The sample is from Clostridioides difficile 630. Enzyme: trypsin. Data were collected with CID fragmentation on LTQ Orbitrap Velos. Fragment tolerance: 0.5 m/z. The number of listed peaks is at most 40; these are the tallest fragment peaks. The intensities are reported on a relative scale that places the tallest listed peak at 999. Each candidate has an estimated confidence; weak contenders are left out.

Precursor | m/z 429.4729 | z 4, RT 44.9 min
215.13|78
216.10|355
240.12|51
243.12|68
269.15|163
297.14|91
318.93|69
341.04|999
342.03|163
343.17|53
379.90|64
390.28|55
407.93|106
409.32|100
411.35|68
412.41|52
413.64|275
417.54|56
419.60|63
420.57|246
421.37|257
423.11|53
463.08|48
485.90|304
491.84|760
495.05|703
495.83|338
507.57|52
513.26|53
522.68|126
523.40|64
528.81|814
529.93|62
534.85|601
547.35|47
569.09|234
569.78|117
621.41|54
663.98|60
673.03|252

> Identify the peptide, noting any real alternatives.
LEKPEEM[Oxidation]TGHSLISK 95%

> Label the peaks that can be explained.
* 215.13 = a2+
* 243.12 = b2+
* 491.84 = y13+++
* 495.05 = y9++ or b13+++
* 534.85 = y14+++
* 547.35 = y5+
* 673.03 = y12++

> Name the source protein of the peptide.
2,3-bisphosphoglycerate-independent phosphoglycerate mutase (gpmI, Q181T7), residues 496 to 510.

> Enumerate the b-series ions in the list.
b2.